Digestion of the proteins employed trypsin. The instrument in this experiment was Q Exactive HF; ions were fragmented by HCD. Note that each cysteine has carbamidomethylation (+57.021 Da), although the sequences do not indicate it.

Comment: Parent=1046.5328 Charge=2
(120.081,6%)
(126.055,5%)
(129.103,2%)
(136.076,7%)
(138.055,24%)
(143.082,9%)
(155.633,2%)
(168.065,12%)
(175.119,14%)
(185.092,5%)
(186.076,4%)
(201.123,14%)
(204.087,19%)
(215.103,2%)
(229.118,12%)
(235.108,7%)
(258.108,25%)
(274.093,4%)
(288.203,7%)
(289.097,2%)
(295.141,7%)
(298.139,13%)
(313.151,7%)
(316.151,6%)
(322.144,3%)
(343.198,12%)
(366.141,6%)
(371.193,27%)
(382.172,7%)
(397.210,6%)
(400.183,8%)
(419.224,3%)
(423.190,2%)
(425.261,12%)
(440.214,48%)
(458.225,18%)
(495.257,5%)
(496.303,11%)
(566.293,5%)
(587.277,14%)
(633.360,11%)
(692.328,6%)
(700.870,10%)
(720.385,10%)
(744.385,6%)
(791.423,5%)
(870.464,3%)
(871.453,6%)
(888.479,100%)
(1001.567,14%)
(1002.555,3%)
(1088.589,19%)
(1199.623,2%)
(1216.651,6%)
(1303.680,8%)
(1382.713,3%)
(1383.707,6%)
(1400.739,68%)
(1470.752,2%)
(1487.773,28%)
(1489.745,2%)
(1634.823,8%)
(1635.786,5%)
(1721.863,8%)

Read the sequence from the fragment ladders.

The precursor ion at m/z 1046.5328 carries charge 2+, so its neutral mass is 2091.051 Da.

Series: y; read from: C-terminus; start: water plus a proton (19.018):
y1 175.119: +156.101 = R
y2 288.203: +113.084 = L/I
y3 425.261: +137.058 = H
y4 496.303: +71.042 = A
y5 633.360: +137.057 = H
y6 720.385: +87.025 = S
y7 791.423: +71.038 = A
y8 888.479: +97.056 = P
y9 1001.567: +113.088 = L/I
y10 1088.589: +87.022 = S
y11 1216.651: +128.062 = Q
y12 1303.680: +87.029 = S
y13 1400.739: +97.059 = P
y14 1487.773: +87.034 = S
y15 1634.823: +147.050 = F
y16 1721.863: +87.040 = S
From the end of the y ladder to the whole peptide (MH+): 370.20 = an unresolved gap

b series from the N-terminal end, starting value H+ (1.007):
b(n) 143.082: +142.075 = perhaps A + A
b(n) 258.108: +115.026 = D
b(n) 371.193: +113.085 = L/I
b(n) 458.225: +87.032 = S
b(n) 692.328: +234.103 = a gap consistent with A + Y, or F + S, or H + P

So far the sequence reads <gap 142.075>DLSFSPSQSLPASHAHLR, with masses in place of the unread parts. L is written for L/I.

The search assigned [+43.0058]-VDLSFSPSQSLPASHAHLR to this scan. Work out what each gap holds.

[+43.0058]-V weighs 142.074, for the gap of 142.075.
Its calculated mass is 2091.050 Da, and the precursor gives 2091.051.

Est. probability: 90%
Fragment ions: 120.081 Imm-F; 143.082 b1; 175.119 y1; 185.092 internal SP; 201.123 internal LS; 229.118 internal DL; 235.108 internal SF; 258.108 b2; 288.203 y2; 295.141 internal PSQ-H2O; 298.139 internal DLS-H2O; 313.151 internal PSQ; 316.151 internal DLS; 343.198 a3; 371.193 b3; 400.183 internal SPSQ; 425.261 y3; 440.214 b4-H2O; 458.225 b4; 496.303 y4; 587.277 b5-H2O; 633.360 y5; 692.328 b6; 700.870 y13^2; 720.385 y6; 744.385 y14^2; 791.423 y7; 870.464 y8-H2O; 871.453 y8-NH3; 888.479 y8; 1001.567 y9; 1088.589 y10; 1199.623 y11-NH3; 1216.651 y11; 1303.680 y12; 1382.713 y13-H2O; 1383.707 y13-NH3; 1400.739 y13; 1470.752 y14-NH3; 1487.773 y14; 1634.823 y15; 1721.863 y16